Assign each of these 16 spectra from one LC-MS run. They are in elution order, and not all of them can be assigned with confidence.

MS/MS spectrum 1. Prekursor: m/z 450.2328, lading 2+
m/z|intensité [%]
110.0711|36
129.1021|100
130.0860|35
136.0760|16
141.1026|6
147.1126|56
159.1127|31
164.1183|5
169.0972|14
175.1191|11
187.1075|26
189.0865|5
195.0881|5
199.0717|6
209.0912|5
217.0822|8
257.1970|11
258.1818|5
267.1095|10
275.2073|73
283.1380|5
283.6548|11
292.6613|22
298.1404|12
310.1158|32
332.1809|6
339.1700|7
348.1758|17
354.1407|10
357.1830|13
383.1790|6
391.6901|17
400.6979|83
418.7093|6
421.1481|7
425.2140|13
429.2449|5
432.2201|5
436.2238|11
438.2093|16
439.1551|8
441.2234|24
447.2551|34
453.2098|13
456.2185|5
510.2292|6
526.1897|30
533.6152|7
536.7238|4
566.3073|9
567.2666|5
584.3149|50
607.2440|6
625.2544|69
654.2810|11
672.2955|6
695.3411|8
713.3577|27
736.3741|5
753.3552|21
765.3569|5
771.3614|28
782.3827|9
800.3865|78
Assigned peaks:
- immonium H, 110.07
- y1-H2O, 129.10
- y1-NH3, 130.09
- y1, 147.11
- a2, 159.11
- b2-H2O, 169.10
- b2, 187.11
- internal SE-CO, 189.09
- internal HG, 195.09
- internal SE-H2O, 199.07
- internal SE, 217.08
- y2-H2O, 257.20
- y2-NH3, 258.18
- internal EH, 267.11
- y2, 275.21
- y5-H2O++, 283.65
- y5++, 292.66
- b3-H2O, 298.14
- internal HGD, 310.12
- y6-H2O++, 348.18
- internal SEH, 354.14
- y6++, 357.18
- y7-H2O++, 391.69
- y7++, 400.70
- a4, 425.21
- y4-H2O, 429.24
- internal HGDK, 438.21
- internal EHGD, 439.16
- precursor-H2O++, 441.22
- y4, 447.26
- b4, 453.21
- b5, 510.23
- y5-H2O, 566.31
- y5, 584.31
- b6-H2O, 607.24
- b6, 625.25
- y6-H2O, 695.34
- y6, 713.36
- b7, 753.36
- y7-H2O, 782.38
- y7, 800.39
Peptide: VSEHGDKK, firm
PTMs: none
Matched intensity: 84%
Backbone bonds with an ion: 7 of 7

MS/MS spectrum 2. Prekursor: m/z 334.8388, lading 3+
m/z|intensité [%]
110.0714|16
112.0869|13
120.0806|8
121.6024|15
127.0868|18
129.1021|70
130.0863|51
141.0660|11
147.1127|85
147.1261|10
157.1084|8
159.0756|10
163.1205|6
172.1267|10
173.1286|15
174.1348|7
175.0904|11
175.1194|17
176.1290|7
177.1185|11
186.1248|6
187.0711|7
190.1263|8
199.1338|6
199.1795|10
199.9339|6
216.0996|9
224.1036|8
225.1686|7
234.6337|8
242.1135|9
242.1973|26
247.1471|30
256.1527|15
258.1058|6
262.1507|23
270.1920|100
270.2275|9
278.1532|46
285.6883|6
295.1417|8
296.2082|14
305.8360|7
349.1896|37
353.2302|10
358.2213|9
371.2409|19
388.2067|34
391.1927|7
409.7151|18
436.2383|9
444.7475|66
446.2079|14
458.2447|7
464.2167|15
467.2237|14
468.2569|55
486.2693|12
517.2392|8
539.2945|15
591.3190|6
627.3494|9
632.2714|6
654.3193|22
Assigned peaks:
- immonium R-NH3, 112.09
- b2-NH3++, 127.09
- y1-H2O, 129.10
- y1-NH3, 130.09
- y1, 147.11
- internal AD-CO, 159.08
- b3-H2O++, 177.12
- b3++, 186.12
- internal AD, 187.07
- b4++, 234.63
- a2, 242.20
- b2, 270.19
- y2, 278.15
- y3, 349.19
- b3-H2O, 353.23
- b3, 371.24
- y4-H2O, 446.21
- y4, 464.22
- b4, 468.26
- y5-H2O, 517.24
- b5, 539.29
- y6, 632.27
- b6, 654.32
Peptide: RLTD(-18.01)ADAMK, fair or RLT(-18.01)DADAMK, speculative
These differ only in where the modification sits.

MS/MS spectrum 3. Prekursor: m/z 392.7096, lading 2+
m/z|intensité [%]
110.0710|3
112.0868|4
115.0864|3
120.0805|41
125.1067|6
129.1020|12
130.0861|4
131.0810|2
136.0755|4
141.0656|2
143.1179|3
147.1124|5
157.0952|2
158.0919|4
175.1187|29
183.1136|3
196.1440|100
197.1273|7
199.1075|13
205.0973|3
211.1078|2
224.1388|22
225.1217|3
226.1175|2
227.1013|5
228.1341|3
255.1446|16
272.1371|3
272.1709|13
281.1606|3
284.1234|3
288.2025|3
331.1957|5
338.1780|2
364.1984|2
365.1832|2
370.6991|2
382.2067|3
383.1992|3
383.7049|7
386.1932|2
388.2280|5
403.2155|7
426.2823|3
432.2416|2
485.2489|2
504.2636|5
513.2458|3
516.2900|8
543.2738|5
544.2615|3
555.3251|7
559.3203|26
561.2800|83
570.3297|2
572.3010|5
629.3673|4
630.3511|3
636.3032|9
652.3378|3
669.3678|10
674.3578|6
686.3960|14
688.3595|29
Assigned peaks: no assignments
Peptide: no peptide assigned

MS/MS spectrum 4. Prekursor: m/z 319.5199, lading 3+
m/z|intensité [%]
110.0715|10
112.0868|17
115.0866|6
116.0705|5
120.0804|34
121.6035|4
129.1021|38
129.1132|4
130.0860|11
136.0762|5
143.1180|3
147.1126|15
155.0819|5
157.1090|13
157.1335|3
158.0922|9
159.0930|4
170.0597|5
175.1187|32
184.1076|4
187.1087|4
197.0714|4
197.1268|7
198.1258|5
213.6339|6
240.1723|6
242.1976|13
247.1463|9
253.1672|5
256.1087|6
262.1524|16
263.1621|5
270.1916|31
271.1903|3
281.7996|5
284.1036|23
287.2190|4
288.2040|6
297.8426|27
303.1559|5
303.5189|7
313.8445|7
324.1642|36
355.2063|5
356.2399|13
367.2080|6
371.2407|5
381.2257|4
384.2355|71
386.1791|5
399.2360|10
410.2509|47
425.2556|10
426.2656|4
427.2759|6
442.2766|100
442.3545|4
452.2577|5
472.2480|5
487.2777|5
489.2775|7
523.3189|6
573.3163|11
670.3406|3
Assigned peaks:
- immonium R-NH3, 112.09
- a1, 129.11
- internal AT(-18.01), 155.08
- y1-H2O, 157.11
- y1-NH3, 158.09
- y1, 175.12
- b3-NH3++, 184.11
- internal T(-18.01)L, 197.13
- a2, 242.20
- b2-NH3, 253.17
- b2, 270.19
- y2, 288.20
- precursor-NH3+++, 313.84
- a3, 356.24
- b3-NH3, 367.21
- y3, 371.24
- b3, 384.24
- y4, 442.28
- y5, 573.32
- y6-NH3, 670.34
Peptide: RLNMAT(-18.01)LR, good
PTMs: dehydration on T6
Matched intensity: 45%
Backbone bonds with an ion: 6 of 7

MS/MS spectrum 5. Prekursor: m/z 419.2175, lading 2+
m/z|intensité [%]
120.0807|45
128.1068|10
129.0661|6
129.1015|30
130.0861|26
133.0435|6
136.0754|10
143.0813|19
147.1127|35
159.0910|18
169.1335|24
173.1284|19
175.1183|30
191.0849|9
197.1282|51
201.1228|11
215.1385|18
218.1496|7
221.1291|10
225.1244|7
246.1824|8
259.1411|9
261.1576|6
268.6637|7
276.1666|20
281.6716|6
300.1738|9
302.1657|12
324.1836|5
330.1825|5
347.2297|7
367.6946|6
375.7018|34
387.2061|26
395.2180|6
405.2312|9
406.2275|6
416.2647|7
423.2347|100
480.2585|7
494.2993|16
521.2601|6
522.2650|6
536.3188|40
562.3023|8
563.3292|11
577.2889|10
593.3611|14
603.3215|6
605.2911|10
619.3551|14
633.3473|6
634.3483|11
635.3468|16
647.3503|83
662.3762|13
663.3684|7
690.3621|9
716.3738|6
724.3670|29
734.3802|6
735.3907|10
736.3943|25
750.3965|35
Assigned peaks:
- immonium F, 120.08
- y1, 175.12
- a2, 191.08
- y2-NH3, 259.14
- y4++, 268.66
- y2, 276.17
- y6++, 375.70
- y3, 423.23
- y4, 536.32
- y5, 619.36
- y6, 750.40
Peptide: SMT(-18.01)LFTR, good
PTMs: dehydration on T3
Matched intensity: 32%
Backbone bonds with an ion: 6 of 6

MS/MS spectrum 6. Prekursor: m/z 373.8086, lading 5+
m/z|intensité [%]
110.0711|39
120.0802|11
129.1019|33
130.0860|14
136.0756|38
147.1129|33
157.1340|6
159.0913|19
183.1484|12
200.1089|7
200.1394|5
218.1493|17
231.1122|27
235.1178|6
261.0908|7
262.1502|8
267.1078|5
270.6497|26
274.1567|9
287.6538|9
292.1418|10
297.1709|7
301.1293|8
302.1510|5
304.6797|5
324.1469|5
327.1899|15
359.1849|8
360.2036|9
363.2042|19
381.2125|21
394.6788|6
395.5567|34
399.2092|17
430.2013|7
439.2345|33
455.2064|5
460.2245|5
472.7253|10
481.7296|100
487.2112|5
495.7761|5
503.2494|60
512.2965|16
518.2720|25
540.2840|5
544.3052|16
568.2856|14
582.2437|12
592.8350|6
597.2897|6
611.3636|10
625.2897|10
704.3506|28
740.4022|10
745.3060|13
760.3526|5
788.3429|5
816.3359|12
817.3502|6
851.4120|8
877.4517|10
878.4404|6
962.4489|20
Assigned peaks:
- immonium H, 110.07
- immonium Y, 136.08
- y3++, 200.11
- y2, 262.15
- b3, 292.14
- y9+++, 363.20
- y10+++, 395.56
- y3, 399.21
- y7++, 439.23
- b4, 455.21
- y8++, 495.78
- y4, 512.30
- y9++, 544.31
- b5, 568.29
- y10++, 592.84
- y5, 611.36
- y6, 740.40
- y7, 877.45
Peptide: GPHYLLPPIHEVIHSR, firm
PTMs: none
Matched intensity: 31%
Backbone bonds with an ion: 12 of 15

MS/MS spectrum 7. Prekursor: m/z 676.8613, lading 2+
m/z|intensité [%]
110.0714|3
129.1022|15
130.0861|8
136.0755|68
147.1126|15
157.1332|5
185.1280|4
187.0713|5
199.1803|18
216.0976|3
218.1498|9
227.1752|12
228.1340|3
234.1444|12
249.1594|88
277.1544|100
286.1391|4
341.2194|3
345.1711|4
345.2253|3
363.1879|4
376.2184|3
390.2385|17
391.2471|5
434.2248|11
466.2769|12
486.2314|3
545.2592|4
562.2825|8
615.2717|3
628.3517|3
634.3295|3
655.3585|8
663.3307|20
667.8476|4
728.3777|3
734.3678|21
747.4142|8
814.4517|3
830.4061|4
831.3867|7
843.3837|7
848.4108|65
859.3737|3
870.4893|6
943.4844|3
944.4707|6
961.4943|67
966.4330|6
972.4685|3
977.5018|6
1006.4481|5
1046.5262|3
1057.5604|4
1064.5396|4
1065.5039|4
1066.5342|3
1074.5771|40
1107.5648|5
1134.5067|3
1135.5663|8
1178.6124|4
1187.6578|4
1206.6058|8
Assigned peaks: no assignments
Peptide: no peptide assigned

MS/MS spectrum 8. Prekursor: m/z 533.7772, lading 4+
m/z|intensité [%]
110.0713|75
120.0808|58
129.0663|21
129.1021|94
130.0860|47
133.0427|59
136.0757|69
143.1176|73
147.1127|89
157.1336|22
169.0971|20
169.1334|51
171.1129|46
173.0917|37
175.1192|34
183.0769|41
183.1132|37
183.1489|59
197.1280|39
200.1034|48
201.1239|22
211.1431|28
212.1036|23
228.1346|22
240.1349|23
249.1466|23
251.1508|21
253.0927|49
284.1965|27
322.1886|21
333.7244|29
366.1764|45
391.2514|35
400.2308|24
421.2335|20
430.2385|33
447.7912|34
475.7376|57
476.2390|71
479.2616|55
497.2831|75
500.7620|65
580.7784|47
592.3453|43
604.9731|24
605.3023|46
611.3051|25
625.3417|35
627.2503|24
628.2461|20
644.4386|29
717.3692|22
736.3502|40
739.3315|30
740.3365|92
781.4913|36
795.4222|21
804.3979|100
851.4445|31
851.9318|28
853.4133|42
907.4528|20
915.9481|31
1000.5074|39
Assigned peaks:
- immonium H, 110.07
- y1-H2O, 129.10
- y1-NH3, 130.09
- immonium C(cam), 133.04
- y1, 147.11
- b4++, 240.13
- b2, 253.09
- b3, 366.18
- b8-H2O++, 421.23
- b8++, 430.24
- b4, 479.26
- y10++, 500.76
- y11++, 580.78
- b5, 592.35
- y7, 717.37
- y8, 804.40
- y10, 1000.51
Peptide: DHILLPT(-18.01)SIC(+57.02)PVSGDRQGGK, tentative or DHILLPTS(-18.01)IC(+57.02)PVSGDRQGGK, speculative
These differ only in where the modification sits.

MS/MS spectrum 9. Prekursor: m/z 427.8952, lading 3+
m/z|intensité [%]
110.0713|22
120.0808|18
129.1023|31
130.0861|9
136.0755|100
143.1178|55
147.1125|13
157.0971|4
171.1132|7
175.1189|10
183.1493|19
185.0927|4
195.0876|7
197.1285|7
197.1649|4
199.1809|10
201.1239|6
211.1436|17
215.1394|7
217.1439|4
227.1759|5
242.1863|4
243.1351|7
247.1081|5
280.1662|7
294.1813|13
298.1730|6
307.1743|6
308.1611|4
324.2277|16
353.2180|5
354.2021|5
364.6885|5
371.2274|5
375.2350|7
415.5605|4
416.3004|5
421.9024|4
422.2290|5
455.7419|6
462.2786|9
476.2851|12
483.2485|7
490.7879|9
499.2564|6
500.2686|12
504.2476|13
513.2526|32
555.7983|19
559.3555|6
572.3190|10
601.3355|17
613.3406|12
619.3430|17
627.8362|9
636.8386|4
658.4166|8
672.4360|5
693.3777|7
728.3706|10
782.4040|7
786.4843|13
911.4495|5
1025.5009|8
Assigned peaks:
- immonium F, 120.08
- y1-H2O, 129.10
- y1-NH3, 130.09
- immonium Y, 136.08
- y1, 147.11
- b2, 242.19
- y2, 294.18
- b3-H2O, 353.22
- b3-NH3, 354.20
- b3, 371.23
- b4-NH3, 483.25
- b4, 500.27
- y5-H2O, 601.34
- y5, 619.34
- y6, 782.40
- y7, 911.45
Peptide: KLEEYET(-18.01)LFK, fair or KLEEYE(-18.01)TLFK, speculative
These differ only in where the modification sits.

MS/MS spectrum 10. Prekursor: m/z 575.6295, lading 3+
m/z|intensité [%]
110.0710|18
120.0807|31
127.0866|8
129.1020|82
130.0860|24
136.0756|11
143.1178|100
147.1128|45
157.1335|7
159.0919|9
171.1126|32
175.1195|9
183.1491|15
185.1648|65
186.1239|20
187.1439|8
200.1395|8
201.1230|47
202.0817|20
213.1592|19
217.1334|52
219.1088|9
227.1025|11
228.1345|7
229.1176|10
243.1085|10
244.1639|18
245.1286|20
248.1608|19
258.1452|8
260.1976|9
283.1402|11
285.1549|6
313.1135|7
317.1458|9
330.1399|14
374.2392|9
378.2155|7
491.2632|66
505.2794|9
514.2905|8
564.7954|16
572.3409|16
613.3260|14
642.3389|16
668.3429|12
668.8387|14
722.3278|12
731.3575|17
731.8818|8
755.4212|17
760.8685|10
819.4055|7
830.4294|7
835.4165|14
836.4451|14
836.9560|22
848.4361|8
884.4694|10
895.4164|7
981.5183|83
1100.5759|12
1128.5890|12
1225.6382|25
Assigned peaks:
- immonium H, 110.07
- immonium F, 120.08
- y1-H2O, 129.10
- y1-NH3, 130.09
- a2, 143.12
- y1, 147.11
- b2, 171.11
- internal IS, 201.12
- internal SN, 202.08
- internal PF-CO, 217.13
- internal PE, 227.10
- internal NQ, 243.11
- internal PF, 245.13
- b3, 258.15
- y2, 260.20
- internal SNQ, 330.14
- y7++, 378.22
- y9++, 491.26
- y5, 505.28
- y10++, 564.80
- y11++, 613.33
- y6, 642.34
- y12-H2O++, 668.34
- y12-NH3++, 668.84
- y7, 755.42
- y8, 884.47
- y9, 981.52
- y10, 1128.59
- y11, 1225.64
Peptide: GISNQPFPELHCAALK, firm
PTMs: none
Matched intensity: 65%
Backbone bonds with an ion: 11 of 15

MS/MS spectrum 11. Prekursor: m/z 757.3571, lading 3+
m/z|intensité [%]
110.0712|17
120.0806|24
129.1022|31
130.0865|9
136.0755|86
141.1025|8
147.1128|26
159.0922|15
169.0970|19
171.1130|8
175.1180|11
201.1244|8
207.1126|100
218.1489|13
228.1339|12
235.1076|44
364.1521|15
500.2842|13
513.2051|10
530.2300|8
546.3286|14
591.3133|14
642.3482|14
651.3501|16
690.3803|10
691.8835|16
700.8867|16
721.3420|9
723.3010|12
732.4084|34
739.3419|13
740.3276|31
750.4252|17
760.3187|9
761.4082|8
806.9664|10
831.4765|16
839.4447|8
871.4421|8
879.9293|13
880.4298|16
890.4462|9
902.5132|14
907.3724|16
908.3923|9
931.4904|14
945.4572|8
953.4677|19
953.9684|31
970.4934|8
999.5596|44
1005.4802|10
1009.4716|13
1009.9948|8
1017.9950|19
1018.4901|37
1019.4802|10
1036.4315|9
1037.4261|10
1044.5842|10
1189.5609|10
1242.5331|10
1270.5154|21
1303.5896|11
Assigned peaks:
- immonium F, 120.08
- y1-H2O, 129.10
- y1-NH3, 130.09
- immonium Y, 136.08
- internal PA-CO, 141.10
- y1, 147.11
- immonium W, 159.09
- internal PA, 169.10
- internal AV, 171.11
- y2-NH3, 201.12
- a2, 207.11
- y2, 218.15
- b2, 235.11
- b3, 364.15
- y9++, 500.28
- y5, 546.33
- y6, 732.41
- y7, 831.48
- y15++, 880.43
- y8, 902.51
- y16-NH3++, 945.46
- y16++, 953.97
- y9, 999.56
- y17-H2O++, 1009.47
- y17++, 1018.49
Peptide: AYEFAERC(+57.02)N(+0.98)EPAVWSQLAK, tentative or AYEFAERC(+57.02)NEPAVWSQLAK selected as M+1, speculative
The 1 Da shift has two readings: isotope or deamidation.

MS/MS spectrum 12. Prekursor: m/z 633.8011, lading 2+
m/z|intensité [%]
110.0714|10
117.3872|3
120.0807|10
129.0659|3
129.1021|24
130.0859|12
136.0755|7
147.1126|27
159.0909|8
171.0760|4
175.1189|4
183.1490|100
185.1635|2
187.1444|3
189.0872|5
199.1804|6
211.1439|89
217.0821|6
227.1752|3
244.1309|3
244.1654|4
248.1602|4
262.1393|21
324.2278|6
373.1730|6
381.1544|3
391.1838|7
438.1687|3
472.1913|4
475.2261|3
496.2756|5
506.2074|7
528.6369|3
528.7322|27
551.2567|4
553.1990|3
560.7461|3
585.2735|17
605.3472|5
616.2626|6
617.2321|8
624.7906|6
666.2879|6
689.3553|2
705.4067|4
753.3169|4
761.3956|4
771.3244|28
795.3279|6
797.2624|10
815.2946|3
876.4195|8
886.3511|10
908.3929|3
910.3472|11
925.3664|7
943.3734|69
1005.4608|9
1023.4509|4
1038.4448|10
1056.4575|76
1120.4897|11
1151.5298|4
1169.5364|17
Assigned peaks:
- immonium H, 110.07
- y1-H2O, 129.10
- y1-NH3, 130.09
- y1, 147.11
- a2, 183.15
- internal LI-CO, 199.18
- b2, 211.14
- internal LI, 227.18
- y2-H2O, 244.13
- y2, 262.14
- b3, 324.23
- y3-H2O, 373.17
- y3, 391.18
- y8++, 472.19
- b5, 496.28
- y4, 506.21
- y9++, 528.73
- b10++, 560.75
- y10++, 585.27
- precursor-H2O++, 624.79
- y6-H2O, 753.32
- b7, 761.40
- y6, 771.32
- b8, 876.42
- y7, 886.35
- y8-H2O, 925.37
- y8, 943.37
- b9, 1005.46
- y9-H2O, 1038.44
- y9, 1056.46
- b10, 1120.49
- y10-H2O, 1151.53
- y10, 1169.54
Peptide: PLIGDHQDEDK, firm
PTMs: none
Matched intensity: 81%
Backbone bonds with an ion: 9 of 10

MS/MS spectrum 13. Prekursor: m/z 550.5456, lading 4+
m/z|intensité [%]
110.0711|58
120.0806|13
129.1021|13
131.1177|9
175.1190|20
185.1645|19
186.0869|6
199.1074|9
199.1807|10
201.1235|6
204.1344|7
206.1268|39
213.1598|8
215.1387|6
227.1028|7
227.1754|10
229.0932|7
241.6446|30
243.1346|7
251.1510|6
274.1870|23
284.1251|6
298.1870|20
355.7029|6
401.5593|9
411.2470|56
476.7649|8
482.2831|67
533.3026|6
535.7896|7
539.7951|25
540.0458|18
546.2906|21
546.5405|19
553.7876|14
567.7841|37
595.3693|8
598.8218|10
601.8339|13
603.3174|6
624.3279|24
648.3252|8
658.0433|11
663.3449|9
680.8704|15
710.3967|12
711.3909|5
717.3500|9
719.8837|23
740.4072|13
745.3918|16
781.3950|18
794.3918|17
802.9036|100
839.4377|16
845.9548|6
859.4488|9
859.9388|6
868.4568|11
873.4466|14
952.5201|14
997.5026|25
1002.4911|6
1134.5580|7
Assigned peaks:
- immonium H, 110.07
- y1, 175.12
- internal LL-CO, 199.18
- y3++, 206.13
- internal LE-CO, 215.14
- internal LL, 227.18
- b2, 229.09
- y4++, 241.64
- internal LE, 243.13
- internal HL, 251.15
- y2, 274.19
- y5++, 298.19
- y6++, 355.70
- y10+++, 401.56
- y3, 411.25
- y8++, 476.76
- y4, 482.28
- y9++, 533.30
- precursor-NH3++++, 546.29
- precursor-NH3++++ isotope, 546.54
- b9++, 567.78
- y5, 595.37
- y10++, 601.83
- b10++, 624.33
- b11++, 680.87
- y6, 710.40
- b6, 740.41
- b12++, 745.39
- b13-NH3++, 794.39
- b13++, 802.90
- y7, 839.44
- b14++, 859.45
- b7, 868.46
- y8, 952.52
- b8, 997.50
- b9, 1134.56
Peptide: (+43.01)-GQLRLEQEHLLEDIAHVR, good
PTMs: carbamylation on the N-terminus
Matched intensity: 72%
Backbone bonds with an ion: 13 of 17

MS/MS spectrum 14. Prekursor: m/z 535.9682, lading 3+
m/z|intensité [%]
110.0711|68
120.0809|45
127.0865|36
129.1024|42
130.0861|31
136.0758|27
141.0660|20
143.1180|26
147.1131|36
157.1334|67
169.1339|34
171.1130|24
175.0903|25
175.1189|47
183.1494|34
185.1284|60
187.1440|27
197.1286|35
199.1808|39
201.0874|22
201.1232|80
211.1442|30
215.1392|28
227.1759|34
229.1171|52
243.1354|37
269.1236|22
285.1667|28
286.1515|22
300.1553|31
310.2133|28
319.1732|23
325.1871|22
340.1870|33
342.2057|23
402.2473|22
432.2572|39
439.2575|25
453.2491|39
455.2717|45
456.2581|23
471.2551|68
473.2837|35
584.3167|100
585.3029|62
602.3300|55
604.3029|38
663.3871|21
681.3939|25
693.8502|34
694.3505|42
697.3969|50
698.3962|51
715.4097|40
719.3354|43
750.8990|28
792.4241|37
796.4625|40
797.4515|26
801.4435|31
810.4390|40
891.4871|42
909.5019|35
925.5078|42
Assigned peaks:
- a2, 157.13
- y1, 175.12
- b2, 185.13
- y2-H2O, 285.17
- y2-NH3, 286.15
- b4-H2O, 325.19
- internal PLE, 340.19
- y3, 402.25
- internal PLEV, 439.26
- b5-H2O, 453.25
- y4-H2O, 455.27
- y4-NH3, 456.26
- b5, 471.26
- y4, 473.28
- y5, 584.32
- b7-H2O, 663.39
- b7, 681.39
- y6, 697.40
- b8-H2O, 792.42
- y7, 796.46
- b8, 810.44
- b9-H2O, 891.49
- b9, 909.50
- y8, 925.51
Peptide: LAGTQPLEVLE(-18.01)AVQR, fair or LAGTQPLE(-18.01)VLEAVQR, speculative
These differ only in where the modification sits.

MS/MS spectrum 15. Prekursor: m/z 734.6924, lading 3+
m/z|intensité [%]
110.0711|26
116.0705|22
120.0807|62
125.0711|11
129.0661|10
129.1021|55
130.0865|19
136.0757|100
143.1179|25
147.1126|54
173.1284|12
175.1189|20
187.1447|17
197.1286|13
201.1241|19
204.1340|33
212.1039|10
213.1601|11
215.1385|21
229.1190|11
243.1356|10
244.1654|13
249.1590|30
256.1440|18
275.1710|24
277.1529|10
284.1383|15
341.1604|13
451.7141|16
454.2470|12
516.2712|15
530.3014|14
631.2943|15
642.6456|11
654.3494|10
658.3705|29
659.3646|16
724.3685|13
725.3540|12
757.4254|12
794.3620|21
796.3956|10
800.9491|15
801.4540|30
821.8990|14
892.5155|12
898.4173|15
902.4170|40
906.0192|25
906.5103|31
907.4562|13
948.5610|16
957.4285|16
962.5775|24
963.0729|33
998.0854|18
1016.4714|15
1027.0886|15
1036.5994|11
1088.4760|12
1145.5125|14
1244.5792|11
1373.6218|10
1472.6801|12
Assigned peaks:
- immonium H, 110.07
- immonium F, 120.08
- y1-H2O, 129.10
- y1-NH3, 130.09
- immonium Y, 136.08
- y1, 147.11
- y3++, 197.13
- a2, 249.16
- b2, 277.15
- internal PWG, 341.16
- y8++, 451.71
- internal PWGI, 454.25
- y17+++, 642.65
- b14++, 796.40
- y15++, 821.90
- y8, 902.42
- y9, 1016.47
- y10, 1145.51
- y11, 1244.58
- y12, 1373.62
- y13, 1472.68
Peptide: LYPWGIVEVENPGHCDFVK, firm
PTMs: none
Matched intensity: 42%
Backbone bonds with an ion: 11 of 18

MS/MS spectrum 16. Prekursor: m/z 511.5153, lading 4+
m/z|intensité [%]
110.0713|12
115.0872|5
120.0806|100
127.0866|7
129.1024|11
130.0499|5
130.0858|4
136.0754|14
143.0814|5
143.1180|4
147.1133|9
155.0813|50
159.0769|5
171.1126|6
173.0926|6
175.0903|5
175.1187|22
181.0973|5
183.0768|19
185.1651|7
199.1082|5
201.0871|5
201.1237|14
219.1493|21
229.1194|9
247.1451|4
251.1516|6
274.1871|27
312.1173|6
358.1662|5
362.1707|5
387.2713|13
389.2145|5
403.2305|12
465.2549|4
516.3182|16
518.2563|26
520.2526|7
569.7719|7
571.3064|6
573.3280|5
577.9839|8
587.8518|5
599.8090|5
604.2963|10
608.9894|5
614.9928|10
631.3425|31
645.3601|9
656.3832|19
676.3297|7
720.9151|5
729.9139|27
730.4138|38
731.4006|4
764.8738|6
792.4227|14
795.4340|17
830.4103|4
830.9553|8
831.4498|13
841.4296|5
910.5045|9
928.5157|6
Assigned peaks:
- immonium H, 110.07
- internal AA-CO, 115.09
- immonium F, 120.08
- internal AA, 143.08
- a2, 173.09
- y1, 175.12
- b2-H2O, 183.08
- b2, 201.09
- y2, 274.19
- b3, 312.12
- y3, 387.27
- y4, 516.32
- b10++, 569.77
- y14+++, 577.98
- y9++, 587.85
- y15+++, 614.99
- y5, 645.36
- y10++, 656.38
- y11-H2O++, 720.92
- y11++, 729.91
- y11++ isotope, 730.41
- y6, 792.42
- y12++, 795.43
- y13++, 830.96
- y13++ isotope, 831.45
Peptide: EAE(-18.01)AAMFHRLLFEELVR, fair or E(-18.01)AEAAMFHRLLFEELVR, speculative
These differ only in where the modification sits.

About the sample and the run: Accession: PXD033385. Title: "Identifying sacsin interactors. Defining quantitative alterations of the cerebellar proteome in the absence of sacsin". Organisms in this study: Homo sapiens and Mus musculus. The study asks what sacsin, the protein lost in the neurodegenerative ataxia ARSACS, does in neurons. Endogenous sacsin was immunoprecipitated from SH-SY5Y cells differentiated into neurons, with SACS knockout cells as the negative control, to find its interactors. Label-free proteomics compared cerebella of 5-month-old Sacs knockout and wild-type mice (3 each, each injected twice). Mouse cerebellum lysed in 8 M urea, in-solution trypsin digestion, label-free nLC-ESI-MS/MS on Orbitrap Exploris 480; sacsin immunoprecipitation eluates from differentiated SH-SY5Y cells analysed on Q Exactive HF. Proteins were cut into peptides with trypsin. Ion dissociation was performed by HCD.